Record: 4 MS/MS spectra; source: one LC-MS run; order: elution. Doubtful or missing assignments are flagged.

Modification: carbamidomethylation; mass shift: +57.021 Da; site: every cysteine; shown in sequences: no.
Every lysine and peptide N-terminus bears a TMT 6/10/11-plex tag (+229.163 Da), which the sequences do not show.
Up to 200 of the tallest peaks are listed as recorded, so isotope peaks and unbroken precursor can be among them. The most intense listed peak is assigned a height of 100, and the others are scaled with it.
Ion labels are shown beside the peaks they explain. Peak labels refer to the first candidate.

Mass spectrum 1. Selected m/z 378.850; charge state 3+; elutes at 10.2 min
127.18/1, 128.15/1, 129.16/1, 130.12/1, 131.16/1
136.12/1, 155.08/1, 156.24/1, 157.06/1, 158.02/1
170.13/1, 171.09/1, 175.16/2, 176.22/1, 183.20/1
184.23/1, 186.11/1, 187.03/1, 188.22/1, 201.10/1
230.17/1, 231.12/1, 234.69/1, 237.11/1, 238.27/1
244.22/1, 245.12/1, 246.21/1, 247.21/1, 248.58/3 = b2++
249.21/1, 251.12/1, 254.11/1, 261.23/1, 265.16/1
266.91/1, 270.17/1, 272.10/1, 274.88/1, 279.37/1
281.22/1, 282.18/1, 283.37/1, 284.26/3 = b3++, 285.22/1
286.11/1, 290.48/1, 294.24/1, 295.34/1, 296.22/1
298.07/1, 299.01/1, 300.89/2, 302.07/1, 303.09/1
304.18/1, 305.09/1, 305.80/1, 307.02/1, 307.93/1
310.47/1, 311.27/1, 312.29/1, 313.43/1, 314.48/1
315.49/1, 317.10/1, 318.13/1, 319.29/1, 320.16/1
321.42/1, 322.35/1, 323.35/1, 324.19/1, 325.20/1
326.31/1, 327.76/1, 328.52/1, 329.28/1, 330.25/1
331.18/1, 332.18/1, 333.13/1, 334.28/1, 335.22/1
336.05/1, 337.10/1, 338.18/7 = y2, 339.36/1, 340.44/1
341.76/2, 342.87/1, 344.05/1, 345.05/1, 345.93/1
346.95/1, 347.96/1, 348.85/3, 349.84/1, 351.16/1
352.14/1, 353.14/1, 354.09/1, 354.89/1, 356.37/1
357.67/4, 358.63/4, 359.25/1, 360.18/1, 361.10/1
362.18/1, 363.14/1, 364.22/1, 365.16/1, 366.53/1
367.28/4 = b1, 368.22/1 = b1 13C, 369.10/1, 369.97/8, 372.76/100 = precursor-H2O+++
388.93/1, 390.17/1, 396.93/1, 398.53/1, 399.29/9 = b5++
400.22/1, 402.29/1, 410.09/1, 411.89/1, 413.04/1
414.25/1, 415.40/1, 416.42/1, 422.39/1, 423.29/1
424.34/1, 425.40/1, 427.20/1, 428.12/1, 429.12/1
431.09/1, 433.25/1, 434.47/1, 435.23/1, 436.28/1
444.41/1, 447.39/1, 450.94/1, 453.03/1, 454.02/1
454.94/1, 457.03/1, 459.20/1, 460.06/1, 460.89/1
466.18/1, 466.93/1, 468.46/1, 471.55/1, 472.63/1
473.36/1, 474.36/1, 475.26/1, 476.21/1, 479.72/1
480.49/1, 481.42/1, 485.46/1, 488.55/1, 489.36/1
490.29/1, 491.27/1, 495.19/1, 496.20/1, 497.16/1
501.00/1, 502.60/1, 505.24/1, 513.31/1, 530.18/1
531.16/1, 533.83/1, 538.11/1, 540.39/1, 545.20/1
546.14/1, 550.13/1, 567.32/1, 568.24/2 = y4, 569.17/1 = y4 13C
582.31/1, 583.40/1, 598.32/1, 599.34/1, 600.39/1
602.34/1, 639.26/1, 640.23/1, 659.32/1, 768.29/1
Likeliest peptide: HEAN[Deamidated]DYR
Probability: 95%

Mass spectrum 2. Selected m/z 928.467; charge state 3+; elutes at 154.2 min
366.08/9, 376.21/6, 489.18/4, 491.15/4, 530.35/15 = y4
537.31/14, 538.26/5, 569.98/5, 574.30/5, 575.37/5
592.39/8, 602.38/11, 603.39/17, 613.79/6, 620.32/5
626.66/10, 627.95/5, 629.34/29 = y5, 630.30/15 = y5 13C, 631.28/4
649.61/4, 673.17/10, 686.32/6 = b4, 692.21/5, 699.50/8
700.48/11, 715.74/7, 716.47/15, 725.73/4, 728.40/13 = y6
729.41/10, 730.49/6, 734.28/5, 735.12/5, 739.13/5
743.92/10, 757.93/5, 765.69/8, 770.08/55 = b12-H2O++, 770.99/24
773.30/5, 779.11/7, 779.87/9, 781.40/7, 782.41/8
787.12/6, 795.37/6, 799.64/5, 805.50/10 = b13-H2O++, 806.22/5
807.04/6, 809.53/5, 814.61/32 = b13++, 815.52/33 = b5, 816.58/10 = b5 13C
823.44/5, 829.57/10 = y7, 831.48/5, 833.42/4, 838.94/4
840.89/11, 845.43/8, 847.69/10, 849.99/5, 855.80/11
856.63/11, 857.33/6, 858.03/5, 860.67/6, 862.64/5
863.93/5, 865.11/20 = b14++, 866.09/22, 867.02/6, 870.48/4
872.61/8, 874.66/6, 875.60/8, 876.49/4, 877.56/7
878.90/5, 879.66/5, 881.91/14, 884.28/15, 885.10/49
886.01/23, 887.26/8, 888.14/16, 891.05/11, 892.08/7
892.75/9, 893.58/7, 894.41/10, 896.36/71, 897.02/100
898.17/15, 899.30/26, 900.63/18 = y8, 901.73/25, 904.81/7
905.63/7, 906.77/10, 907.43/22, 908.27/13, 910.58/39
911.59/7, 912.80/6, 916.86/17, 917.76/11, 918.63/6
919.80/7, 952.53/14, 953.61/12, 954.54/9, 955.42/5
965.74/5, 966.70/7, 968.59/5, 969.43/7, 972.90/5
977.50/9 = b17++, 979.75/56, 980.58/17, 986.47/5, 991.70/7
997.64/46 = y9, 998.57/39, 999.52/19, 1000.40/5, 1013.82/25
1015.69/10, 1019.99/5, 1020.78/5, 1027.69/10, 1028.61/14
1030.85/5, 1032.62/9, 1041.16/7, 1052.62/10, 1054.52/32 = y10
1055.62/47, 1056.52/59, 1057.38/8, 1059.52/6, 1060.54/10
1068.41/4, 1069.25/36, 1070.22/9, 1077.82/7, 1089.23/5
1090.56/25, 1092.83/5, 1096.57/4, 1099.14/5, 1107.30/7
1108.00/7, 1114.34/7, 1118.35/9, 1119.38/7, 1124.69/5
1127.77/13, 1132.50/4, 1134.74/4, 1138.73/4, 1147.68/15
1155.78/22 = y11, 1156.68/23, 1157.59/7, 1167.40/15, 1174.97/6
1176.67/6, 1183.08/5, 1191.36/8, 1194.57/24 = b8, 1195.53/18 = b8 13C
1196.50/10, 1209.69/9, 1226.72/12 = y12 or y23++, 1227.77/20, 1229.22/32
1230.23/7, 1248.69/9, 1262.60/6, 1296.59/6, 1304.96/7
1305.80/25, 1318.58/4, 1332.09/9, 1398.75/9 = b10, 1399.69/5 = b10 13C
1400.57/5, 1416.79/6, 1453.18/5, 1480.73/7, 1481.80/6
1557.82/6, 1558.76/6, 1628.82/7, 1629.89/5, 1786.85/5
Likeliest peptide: TNQLEDTYGM[Oxidation]SAATGPATVVQNLR as its M+1 isotope
Probability: 75%
Also possible: TN[Deamidated]QLEDTYGM[Oxidation]SAATGPATVVQNLR (20%)

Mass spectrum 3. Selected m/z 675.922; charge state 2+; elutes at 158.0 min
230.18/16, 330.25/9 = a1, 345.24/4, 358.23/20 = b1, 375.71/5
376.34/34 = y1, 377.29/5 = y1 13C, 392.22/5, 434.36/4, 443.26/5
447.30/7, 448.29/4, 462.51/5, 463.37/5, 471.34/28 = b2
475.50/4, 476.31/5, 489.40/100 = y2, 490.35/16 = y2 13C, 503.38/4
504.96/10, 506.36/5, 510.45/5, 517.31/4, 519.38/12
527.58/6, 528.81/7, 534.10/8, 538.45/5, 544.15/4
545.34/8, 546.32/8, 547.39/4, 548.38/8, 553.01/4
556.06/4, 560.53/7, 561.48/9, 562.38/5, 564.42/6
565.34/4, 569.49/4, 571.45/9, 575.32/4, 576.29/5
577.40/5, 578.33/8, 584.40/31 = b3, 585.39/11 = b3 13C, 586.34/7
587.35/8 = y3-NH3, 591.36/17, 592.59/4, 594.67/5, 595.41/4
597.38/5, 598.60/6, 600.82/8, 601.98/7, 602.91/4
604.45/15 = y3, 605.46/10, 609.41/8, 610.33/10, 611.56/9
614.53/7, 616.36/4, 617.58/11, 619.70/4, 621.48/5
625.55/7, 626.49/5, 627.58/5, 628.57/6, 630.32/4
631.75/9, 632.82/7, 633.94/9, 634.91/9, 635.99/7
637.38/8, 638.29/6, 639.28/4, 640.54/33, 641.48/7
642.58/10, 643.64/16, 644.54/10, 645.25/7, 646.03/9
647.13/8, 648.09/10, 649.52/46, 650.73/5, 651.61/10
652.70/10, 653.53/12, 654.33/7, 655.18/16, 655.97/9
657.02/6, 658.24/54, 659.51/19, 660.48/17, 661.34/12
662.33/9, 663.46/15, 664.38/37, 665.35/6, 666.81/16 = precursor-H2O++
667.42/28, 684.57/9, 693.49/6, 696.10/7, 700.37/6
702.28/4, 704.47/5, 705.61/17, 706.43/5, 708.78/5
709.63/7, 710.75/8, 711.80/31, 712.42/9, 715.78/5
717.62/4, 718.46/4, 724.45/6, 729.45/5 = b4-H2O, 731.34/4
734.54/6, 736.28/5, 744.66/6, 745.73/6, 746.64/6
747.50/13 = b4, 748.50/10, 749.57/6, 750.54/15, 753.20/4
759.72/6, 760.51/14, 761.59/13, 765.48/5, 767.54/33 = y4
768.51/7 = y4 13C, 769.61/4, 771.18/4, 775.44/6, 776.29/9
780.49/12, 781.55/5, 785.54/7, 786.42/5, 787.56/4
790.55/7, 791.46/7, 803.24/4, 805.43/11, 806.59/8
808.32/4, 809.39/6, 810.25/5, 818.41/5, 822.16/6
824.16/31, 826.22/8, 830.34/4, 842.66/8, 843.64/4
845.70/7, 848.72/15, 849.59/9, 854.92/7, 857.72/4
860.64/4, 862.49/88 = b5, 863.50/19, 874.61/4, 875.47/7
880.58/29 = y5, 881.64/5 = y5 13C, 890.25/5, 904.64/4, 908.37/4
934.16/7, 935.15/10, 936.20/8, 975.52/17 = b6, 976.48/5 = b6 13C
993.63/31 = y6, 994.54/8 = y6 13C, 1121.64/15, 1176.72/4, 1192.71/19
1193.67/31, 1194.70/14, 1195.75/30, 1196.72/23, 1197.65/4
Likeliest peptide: QLLYDLK
Probability: 99%

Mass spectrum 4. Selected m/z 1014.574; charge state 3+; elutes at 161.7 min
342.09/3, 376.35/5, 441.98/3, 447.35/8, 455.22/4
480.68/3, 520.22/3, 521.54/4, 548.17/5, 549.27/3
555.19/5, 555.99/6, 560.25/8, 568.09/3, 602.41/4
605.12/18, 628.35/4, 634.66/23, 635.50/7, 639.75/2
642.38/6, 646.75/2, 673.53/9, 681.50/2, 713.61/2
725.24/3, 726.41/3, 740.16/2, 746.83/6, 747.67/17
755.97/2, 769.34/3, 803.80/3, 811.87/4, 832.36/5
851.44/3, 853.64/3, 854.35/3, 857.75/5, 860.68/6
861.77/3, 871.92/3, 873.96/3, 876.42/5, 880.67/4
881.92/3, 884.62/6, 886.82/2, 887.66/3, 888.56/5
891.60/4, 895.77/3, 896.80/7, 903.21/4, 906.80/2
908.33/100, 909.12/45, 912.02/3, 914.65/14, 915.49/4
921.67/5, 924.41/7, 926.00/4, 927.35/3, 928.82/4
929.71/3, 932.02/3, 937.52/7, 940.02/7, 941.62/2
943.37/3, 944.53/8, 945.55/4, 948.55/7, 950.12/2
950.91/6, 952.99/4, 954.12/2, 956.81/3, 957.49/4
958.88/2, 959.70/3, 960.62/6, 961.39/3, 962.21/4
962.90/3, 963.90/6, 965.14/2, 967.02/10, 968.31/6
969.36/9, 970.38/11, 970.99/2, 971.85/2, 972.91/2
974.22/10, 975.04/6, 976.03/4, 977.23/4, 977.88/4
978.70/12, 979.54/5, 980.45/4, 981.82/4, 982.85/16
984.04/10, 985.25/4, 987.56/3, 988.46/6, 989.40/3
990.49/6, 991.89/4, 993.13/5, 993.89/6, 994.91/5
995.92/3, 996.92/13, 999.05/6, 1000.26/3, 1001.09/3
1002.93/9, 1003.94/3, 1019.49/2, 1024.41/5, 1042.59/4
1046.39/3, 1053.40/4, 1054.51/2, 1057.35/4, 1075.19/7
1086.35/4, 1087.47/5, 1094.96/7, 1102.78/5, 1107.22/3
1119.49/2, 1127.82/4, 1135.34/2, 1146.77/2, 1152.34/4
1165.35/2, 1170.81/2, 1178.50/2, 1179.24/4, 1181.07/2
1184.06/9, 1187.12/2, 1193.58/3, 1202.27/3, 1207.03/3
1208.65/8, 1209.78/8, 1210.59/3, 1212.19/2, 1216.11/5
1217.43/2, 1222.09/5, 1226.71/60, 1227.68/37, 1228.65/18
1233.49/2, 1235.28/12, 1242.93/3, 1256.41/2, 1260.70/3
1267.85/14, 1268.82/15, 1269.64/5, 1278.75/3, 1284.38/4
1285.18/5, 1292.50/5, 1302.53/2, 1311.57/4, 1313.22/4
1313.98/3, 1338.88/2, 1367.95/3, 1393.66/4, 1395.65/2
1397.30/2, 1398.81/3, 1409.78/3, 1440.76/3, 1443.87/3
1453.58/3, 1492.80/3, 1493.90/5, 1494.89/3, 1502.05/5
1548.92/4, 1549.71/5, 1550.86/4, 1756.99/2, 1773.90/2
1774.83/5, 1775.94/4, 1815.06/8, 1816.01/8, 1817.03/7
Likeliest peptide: unknown

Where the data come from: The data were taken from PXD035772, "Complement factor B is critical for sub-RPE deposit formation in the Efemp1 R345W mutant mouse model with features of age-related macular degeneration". Origin (species): Mus musculus. Peptides were generated by digestion with trypsin. MS2 spectra: CID, acquired on Orbitrap Fusion Lumos. Expect fragment mass errors of up to 0.5 m/z.